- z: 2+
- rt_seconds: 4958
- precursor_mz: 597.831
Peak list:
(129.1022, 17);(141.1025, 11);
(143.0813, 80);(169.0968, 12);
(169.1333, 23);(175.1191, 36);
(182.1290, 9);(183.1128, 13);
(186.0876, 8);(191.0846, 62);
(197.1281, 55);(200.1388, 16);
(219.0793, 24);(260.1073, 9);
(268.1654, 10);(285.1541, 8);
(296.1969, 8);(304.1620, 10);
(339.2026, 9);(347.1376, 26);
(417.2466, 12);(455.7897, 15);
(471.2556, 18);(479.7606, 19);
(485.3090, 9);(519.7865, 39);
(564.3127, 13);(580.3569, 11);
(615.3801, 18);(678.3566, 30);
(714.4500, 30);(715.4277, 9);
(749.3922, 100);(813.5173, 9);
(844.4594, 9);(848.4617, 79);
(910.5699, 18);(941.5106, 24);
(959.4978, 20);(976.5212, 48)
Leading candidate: GVPPEIMGIGPK
Reliability: good, 90%
Close rivals: n/a
Modifications: none
Elemental formula: C54H91N13O15S
Monoisotopic mass: 1193.6478 Da
Share of listed intensity explained: 11%
Cleavages seen: 3 of 11
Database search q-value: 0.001
Protein match: acetyl-CoA C-acyltransferase (fadA, Q1LRF3)
Residues whose order the peaks leave open: G1-V2, E5-K12
Ions assigned:
y8 844.4594
y9 +P 941.5106
y9++ 471.2556
y10++ +P 519.7865
a2 129.1022
Apparently also in the isolation window: SMQVANFLER, charge 2, m/z 597.80; its peaks: y1 175.1191, b2 219.0793, y2 304.1620, b3 347.1376, y3 417.2466, y4 564.3127, y5 678.3566, y6 749.3922, y7 848.4617, y8 976.5212

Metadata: The sample material stems from Cupriavidus metallidurans CH34. Proteolysis was carried out with trypsin. Instrument used: Orbitrap Exploris 480. Fragmentation used: HCD.